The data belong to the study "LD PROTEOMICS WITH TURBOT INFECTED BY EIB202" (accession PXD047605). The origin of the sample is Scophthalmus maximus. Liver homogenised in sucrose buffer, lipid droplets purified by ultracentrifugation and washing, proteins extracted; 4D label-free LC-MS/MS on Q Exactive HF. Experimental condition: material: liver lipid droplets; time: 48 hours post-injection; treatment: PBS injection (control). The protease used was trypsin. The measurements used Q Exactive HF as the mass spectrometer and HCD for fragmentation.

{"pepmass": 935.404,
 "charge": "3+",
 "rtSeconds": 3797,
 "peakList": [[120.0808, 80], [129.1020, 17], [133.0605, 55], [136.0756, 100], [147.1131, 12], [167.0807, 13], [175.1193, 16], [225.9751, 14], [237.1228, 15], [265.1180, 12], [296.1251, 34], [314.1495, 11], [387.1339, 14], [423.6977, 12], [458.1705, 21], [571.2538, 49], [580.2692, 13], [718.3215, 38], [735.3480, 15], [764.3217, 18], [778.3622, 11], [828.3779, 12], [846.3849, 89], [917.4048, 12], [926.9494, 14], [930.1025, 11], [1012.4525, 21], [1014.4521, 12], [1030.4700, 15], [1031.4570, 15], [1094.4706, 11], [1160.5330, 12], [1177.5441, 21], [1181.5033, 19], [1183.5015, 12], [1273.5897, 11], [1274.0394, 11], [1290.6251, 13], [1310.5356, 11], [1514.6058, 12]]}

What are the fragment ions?
y1 133.0605 | y2 296.1251 | y6 764.3217 | y9 1094.4706 | y10 1181.5033 | y11 1310.5356 | y13 1514.6058 | y22²⁺ 1274.0394 | b3 387.1339 | b4 458.1705 | b5 571.2538 | b6 718.3215 | b7 846.3849 | b9 1030.4700 | b10 1177.5441 | b11 1290.6251 | y8-NH3 917.4048 | b7-H2O 828.3779 | b9-H2O 1012.4525 | b11-NH3 1273.5897 | int(TY-CO) 237.1228 | int(TY) 265.1180 | imm(F) 120.0808 | imm(Y) 136.0756

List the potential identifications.
C[+57.0215]PEALFQPSFLGM[+15.9949]ESC[+57.0215]GIHETTYN
How sure: 0.99
Competing matches: none close

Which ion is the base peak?
For m/z 136.0756, the assignment is imm(Y): the immonium ion of tyrosine.